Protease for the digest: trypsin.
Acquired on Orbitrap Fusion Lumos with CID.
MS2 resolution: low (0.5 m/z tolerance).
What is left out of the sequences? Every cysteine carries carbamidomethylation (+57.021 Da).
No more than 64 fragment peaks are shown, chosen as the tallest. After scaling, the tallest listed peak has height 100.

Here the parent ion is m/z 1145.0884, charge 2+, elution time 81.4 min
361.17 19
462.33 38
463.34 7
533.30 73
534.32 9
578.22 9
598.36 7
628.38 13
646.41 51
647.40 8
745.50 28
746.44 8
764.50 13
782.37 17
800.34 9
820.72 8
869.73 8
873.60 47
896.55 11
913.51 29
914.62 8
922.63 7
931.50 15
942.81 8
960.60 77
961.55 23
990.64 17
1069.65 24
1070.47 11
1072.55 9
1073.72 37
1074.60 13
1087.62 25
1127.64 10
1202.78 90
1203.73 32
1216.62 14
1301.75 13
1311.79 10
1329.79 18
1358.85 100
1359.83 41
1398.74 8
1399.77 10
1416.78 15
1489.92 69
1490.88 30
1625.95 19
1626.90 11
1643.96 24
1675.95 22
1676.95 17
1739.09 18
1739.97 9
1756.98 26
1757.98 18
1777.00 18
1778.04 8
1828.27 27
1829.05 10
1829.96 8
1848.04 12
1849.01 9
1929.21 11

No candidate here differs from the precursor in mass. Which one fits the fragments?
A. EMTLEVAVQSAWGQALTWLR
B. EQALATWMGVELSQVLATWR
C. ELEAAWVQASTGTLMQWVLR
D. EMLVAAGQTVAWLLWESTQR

B.

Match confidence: almost certain
Fragment matches: y12 1358.85, y10 1202.78, y8 960.60, y4 533.30, y13 1489.92, y5 646.41, y7 873.60, y12 isotope 1359.83, y3 462.33, y9 1073.72, y10 isotope 1203.73, y13 isotope 1490.88, b8-18 913.51, y6 745.50, b16 1756.98, b10 1087.62, b10-18 1069.65, b15 1643.96, y8 isotope 961.55, y14 1675.95, b15-18 1625.95, y2 361.17, b16 isotope 1757.98, y15 1777.00, b12 1329.79, y14 isotope 1676.95, b7-18 782.37, b13 1416.78, b8 931.50, b11 1216.62, y11 1301.75, y5-18 628.38, y9 isotope 1074.60, y16 1848.04, b18 1929.21, b10-18 isotope 1070.47, b13-17 1399.77, b12-18 1311.79, b7 800.34, y4 isotope 534.32, y16 isotope 1849.01, b13-18 1398.74, y15 isotope 1778.04, y5 isotope 647.40, y6 isotope 746.44, y3 isotope 463.34